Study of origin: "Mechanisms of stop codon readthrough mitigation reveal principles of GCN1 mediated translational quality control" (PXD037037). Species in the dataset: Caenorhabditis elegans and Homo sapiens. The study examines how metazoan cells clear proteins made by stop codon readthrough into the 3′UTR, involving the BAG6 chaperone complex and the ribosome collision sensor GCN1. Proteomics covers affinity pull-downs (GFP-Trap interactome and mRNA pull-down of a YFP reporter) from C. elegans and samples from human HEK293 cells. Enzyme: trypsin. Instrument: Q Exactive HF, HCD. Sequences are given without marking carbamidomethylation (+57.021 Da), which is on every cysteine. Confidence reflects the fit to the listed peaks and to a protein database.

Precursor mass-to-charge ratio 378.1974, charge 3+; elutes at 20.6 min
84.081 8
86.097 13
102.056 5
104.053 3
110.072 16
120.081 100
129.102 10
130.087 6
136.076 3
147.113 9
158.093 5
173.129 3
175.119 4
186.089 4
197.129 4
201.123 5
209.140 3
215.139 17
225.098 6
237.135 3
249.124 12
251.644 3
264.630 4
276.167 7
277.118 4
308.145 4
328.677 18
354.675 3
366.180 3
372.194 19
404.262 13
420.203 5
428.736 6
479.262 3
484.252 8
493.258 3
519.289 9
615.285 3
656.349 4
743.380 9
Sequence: FEISHDTRK (confident)
Formula: C49H77N15O16 | Backbone bonds with an ion: 7 of 8 | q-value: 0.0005 | From protein: NADH-cytochrome b5 reductase (hpo-19, O16521) | Residues: 59-67 | Taxon: Caenorhabditis elegans | Precursor neutral mass: 1131.570 Da | Stretches of unproven order: T7-R8
Ion assignments:
m/z 84.081: Imm-K-17
m/z 86.097: Imm-L/I
m/z 102.056: Imm-E
m/z 110.072: Imm-H
m/z 120.081: Imm-F
m/z 129.102: y1-18
m/z 130.087: y1-17
m/z 147.113: y1
m/z 173.129: internal IS-28
m/z 201.123: internal IS
m/z 225.098: internal SH
m/z 249.124: a2
m/z 277.118: b2
m/z 328.677: y5^2+
m/z 372.194: y6^2+
m/z 404.262: y3
m/z 428.736: y7^2+
m/z 484.252: y8-18^2+
m/z 493.258: y8^2+
m/z 519.289: y4
m/z 656.349: y5
m/z 743.380: y6